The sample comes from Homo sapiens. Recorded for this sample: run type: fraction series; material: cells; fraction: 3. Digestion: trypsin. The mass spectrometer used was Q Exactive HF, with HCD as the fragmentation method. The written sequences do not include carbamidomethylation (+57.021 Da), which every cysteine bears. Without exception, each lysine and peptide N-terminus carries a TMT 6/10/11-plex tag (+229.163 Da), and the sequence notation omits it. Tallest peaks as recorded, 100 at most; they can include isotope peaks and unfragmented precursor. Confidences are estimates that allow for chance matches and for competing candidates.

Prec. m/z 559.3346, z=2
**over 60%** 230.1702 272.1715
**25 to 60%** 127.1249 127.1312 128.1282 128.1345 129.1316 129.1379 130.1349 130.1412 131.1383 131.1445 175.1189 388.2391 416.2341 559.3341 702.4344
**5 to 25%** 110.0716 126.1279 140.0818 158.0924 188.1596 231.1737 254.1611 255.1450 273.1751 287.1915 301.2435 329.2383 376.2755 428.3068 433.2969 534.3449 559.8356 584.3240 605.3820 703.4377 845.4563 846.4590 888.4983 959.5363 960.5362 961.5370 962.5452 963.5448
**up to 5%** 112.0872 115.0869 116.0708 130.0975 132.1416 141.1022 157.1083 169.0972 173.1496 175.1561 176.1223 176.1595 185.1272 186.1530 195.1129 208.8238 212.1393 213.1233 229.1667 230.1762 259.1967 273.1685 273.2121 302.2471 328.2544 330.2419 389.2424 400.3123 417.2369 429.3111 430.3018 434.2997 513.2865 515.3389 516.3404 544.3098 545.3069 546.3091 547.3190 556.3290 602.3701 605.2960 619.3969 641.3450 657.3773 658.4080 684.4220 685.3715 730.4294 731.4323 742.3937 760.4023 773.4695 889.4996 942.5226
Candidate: GEPATGK [99%]
Modifications: only the fixed ones
Elemental formula: C43[13C]8H86N10[15N]2O15
Theoretical neutral mass: 1116.6545 Da
Mass error: +0.2 ppm
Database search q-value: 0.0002
Taxon: Homo sapiens
Residues whose order the peaks leave open: none
Fragment annotation: 126.1279 = reporter, 127.1249 = reporter, 127.1312 = reporter, 128.1282 = reporter, 128.1345 = reporter, 129.1316 = reporter, 129.1379 = reporter, 130.1349 = reporter, 130.1412 = reporter, 131.1383 = reporter, 131.1445 = reporter, 132.1416 = reporter+i, 230.1702 = cleaved tag, 231.1737 = cleaved tag+i, 259.1967 = a1, 287.1915 = b1, 376.2755 = y1, 388.2391 = a2, 389.2424 = a2+i, 416.2341 = b2, 417.2369 = b2+i, 433.2969 = y2, 434.2997 = y2+i, 513.2865 = b3, 534.3449 = y3, 556.3290 = a4, 559.3341 = p²⁺, 559.8356 = p²⁺+i, 584.3240 = b4, 605.3820 = y4, 657.3773 = a5, 684.4220 = y5-H2O, 685.3715 = b5, 702.4344 = y5, 703.4377 = y5+i, 742.3937 = b6